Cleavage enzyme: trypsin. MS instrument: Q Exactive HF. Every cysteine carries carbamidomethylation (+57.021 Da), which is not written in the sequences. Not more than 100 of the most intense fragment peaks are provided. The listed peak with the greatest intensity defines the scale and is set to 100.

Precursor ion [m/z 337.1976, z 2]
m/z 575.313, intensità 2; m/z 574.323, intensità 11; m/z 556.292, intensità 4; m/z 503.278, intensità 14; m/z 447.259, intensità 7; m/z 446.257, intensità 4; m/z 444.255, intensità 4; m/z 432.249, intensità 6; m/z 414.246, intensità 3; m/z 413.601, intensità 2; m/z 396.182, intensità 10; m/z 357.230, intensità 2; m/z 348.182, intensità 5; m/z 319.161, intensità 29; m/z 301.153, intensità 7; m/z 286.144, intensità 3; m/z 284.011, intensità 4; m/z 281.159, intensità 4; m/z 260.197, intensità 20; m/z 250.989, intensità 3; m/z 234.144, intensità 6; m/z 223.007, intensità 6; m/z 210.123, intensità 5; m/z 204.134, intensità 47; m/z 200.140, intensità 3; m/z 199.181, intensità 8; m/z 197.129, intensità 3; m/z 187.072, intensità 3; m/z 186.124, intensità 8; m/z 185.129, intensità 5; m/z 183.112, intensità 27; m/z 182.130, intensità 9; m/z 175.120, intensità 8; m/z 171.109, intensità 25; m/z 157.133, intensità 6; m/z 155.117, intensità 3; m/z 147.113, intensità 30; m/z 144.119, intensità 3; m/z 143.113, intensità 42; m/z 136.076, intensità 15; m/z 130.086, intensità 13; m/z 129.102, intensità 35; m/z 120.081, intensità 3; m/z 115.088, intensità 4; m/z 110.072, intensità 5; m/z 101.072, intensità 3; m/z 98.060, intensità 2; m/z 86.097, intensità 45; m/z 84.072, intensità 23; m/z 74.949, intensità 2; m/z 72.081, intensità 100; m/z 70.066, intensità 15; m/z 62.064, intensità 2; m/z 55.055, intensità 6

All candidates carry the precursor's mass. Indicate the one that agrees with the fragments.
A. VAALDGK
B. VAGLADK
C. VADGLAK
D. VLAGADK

Answer: A (VAALDGK).

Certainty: near certain
Peak annotations:
- 72.081: imm V
- 204.134: y2
- 86.097: imm L/I
- 129.102: y1-H2O
- 147.113: y1
- 319.161: y3
- 503.278: y5
- 130.086: y1-NH3
- 574.323: y6
- 186.124: y2-H2O
- 301.153: y3-H2O
- 157.133: int(AL-CO)
- 432.249: y4
- 185.129: int(AL)